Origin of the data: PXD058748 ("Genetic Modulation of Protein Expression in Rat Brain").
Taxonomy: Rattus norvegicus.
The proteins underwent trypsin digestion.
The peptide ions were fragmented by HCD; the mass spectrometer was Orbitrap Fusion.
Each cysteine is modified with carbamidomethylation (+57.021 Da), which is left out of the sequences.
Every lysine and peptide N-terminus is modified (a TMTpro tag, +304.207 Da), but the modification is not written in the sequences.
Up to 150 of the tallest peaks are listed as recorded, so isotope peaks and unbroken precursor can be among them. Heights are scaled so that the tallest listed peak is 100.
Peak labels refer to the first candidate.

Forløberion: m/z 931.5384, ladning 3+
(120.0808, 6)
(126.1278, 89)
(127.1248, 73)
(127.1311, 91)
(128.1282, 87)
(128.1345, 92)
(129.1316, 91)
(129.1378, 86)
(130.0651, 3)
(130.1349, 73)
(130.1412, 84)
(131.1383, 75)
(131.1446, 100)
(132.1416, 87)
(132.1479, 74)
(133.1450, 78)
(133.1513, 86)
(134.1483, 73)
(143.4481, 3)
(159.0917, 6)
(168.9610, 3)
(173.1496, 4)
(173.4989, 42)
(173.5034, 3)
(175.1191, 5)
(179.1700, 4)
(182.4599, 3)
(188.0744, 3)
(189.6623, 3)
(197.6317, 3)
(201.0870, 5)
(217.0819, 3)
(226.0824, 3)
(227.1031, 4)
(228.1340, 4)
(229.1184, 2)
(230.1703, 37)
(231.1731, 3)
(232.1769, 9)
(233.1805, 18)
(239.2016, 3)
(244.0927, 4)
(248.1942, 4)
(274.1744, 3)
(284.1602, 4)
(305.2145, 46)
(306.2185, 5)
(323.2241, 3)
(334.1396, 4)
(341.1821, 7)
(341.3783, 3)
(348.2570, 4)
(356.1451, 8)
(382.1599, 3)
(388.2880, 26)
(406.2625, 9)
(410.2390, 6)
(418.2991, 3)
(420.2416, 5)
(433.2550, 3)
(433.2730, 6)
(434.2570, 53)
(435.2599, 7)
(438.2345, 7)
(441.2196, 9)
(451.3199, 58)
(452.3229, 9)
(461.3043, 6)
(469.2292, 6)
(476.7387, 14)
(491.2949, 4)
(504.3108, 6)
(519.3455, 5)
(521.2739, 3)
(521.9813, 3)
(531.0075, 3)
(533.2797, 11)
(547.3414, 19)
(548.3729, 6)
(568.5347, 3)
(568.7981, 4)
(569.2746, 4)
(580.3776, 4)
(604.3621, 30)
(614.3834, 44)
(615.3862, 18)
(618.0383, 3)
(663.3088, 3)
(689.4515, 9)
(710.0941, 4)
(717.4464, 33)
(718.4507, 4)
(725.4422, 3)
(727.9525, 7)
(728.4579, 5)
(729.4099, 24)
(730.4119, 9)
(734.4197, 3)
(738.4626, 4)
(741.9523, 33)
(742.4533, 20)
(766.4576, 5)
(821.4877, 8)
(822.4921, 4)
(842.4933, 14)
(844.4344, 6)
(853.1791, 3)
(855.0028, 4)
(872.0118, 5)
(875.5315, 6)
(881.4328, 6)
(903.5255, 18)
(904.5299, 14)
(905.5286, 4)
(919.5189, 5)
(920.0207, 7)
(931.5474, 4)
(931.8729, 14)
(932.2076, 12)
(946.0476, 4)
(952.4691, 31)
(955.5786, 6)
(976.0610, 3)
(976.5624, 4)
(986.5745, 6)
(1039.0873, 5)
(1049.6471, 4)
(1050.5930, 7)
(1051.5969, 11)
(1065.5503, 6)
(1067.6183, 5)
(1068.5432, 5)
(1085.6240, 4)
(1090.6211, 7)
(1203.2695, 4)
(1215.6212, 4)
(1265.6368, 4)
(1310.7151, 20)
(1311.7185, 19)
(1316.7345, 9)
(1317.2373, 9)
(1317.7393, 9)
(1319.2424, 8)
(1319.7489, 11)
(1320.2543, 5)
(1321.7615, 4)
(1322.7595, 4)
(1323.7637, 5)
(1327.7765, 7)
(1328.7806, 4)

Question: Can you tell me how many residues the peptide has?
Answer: Length: 15 residues.

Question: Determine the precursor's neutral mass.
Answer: Taking the proton mass 1.00728 off the m/z and then multiplying by 3 gives 2791.593 Da.

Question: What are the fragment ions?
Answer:
451.3199: y1
614.3834: y2
729.4099: y3
842.4933: y4
955.5786: y5
1310.7151: y8
872.0118: y9^2
434.2570: b1
547.3414: b2
604.3621: b3
717.4464: b4
903.5255: b5
1050.5930: b6
741.9523: b7^2
855.0028: b9^2
919.5189: b10^2
976.0610: b11^2
406.2625: a1
519.3455: a2
689.4515: a4
875.5315: a5
227.1031: PE internal
229.1184: ID internal
356.1451: PEE internal
469.2292: PEEL internal
580.3776: FK internal
766.4576: WFK internal
120.0808: imm F
159.0917: imm W
305.2145: whole tag
126.1278: tag reporter
127.1248: tag reporter
127.1311: tag reporter
128.1282: tag reporter
128.1345: tag reporter
129.1316: tag reporter
129.1378: tag reporter
130.1349: tag reporter
130.1412: tag reporter
131.1383: tag reporter
131.1446: tag reporter
132.1416: tag reporter
132.1479: tag reporter
133.1450: tag reporter
133.1513: tag reporter
134.1483: tag reporter
306.2185: whole tag+i
435.2599: b1+i
452.3229: y1+i
615.3862: y2+i
718.4507: b4+i
730.4119: y3+i
742.4533: b7^2+i
904.5299: b5+i
905.5286: b5+2i
920.0207: b10^2+i
976.5624: b11^2+i
1311.7185: y8+i

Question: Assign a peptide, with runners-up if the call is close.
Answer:
1. EIGLWFKPEELIDYK (0.99)

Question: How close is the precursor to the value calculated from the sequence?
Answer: With a calculated m/z of 931.5400, the error comes to -1.7 ppm.

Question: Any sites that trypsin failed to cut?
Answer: The peptide contains none.